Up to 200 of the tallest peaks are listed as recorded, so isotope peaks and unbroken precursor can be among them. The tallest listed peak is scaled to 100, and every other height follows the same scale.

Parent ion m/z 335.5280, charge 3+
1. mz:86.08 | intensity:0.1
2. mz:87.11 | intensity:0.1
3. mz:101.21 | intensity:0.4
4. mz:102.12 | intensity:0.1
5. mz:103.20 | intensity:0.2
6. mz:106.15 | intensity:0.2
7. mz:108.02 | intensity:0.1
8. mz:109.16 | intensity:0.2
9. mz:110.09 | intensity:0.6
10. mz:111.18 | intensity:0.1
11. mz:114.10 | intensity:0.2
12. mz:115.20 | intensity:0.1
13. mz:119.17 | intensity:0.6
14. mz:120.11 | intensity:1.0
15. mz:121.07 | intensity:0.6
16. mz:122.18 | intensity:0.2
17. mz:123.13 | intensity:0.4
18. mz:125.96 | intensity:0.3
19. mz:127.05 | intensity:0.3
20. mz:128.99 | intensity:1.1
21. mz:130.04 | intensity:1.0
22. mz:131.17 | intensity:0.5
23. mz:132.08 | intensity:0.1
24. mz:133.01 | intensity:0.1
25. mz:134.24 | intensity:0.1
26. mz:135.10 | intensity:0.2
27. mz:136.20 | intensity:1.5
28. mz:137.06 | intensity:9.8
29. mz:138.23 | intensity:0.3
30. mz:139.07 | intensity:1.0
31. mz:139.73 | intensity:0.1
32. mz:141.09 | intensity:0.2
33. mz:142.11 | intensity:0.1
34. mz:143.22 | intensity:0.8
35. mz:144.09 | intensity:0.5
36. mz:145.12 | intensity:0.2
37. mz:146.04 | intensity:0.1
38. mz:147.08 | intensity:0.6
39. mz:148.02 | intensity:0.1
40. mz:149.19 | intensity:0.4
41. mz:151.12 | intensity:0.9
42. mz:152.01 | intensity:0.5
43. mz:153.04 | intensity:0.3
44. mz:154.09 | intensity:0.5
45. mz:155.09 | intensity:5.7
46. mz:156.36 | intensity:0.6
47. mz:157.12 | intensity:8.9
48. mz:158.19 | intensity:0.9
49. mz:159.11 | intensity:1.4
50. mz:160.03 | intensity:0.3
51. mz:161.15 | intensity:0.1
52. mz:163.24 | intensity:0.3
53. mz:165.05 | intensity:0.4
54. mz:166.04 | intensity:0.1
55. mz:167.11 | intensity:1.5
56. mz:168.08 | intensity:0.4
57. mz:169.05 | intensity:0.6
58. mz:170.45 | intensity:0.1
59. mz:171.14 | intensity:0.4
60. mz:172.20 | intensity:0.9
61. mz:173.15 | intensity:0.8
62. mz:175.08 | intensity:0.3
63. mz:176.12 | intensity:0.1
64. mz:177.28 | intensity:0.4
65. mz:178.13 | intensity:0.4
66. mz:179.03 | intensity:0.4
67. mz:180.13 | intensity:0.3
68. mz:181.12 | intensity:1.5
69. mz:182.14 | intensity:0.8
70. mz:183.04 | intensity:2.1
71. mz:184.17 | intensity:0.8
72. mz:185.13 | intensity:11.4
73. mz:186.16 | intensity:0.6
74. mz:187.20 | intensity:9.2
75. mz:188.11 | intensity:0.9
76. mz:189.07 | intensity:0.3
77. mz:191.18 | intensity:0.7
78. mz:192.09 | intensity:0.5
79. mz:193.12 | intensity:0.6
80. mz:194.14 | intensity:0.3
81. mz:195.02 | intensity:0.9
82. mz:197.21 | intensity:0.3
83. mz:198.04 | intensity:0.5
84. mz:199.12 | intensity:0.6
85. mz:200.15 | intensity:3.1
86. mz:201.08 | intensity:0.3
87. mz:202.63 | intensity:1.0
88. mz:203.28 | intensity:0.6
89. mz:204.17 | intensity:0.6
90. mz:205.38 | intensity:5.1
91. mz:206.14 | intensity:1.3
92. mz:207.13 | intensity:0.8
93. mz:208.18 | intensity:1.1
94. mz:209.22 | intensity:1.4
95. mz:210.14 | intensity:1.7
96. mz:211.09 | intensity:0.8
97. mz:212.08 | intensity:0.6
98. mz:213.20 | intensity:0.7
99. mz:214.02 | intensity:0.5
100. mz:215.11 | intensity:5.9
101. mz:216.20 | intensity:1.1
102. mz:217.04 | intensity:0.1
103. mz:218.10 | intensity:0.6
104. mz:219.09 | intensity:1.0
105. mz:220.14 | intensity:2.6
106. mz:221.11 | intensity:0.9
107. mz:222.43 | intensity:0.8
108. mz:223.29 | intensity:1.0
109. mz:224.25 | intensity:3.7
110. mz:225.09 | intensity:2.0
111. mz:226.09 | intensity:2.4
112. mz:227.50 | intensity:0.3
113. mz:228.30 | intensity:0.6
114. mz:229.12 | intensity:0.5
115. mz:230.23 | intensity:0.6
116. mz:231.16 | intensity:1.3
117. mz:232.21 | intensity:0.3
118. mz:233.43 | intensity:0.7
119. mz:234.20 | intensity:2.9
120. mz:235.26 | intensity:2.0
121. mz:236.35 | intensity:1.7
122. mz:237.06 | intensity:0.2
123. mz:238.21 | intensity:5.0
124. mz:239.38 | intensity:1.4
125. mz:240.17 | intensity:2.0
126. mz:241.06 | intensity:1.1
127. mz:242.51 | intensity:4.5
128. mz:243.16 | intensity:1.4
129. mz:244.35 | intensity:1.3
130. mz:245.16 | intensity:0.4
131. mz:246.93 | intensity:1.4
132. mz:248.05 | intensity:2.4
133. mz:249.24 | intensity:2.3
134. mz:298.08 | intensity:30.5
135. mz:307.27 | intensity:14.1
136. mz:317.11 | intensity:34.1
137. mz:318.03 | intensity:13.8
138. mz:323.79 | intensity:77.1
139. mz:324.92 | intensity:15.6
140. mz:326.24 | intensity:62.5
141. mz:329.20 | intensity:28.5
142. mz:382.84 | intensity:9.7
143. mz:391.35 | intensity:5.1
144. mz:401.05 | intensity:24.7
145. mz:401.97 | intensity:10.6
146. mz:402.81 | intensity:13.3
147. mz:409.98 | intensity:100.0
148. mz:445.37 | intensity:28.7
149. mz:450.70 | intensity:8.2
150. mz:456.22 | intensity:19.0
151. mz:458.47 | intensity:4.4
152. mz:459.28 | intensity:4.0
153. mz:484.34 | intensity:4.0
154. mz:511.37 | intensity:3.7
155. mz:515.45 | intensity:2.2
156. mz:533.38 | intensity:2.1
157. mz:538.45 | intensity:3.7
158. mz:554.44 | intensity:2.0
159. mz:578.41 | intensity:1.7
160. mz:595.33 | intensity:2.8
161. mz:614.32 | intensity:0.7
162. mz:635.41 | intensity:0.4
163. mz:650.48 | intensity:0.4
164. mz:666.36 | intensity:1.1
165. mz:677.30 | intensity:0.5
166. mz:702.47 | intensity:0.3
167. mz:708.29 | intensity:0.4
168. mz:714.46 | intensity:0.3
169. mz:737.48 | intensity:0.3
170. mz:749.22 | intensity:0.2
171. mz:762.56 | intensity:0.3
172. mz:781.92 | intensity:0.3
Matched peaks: 137.06: y1-H2O, 155.09: y1, 224.25: b2, 234.20: b4++, 298.08: b5++, 391.35: y7++, 538.45: y5, 595.33: b5
Peptide candidates:
#1 SK[Label:13C(6)15N(2)]NEQAALK[Label:13C(6)15N(2)] (90%)
Calculated monoisotopic mass: 1003.5633 Da | Precursor mass error: -1.1 ppm | Bond coverage: 4 of 8 | Protein's organism: Staphylococcus aureus | Residues whose order the peaks leave open: S1-K2, N3-E4, A6-L8

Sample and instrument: Biological source: Staphylococcus aureus subsp. aureus str. Newman. The sample: strain: Newman; material: cells; medium: chemically defined medium without methionine; treatment: methionine addition after methionine deprivation; dose: 10 mM methionine. Protease: trypsin. The fragment scans are low resolution (about ±0.5 m/z).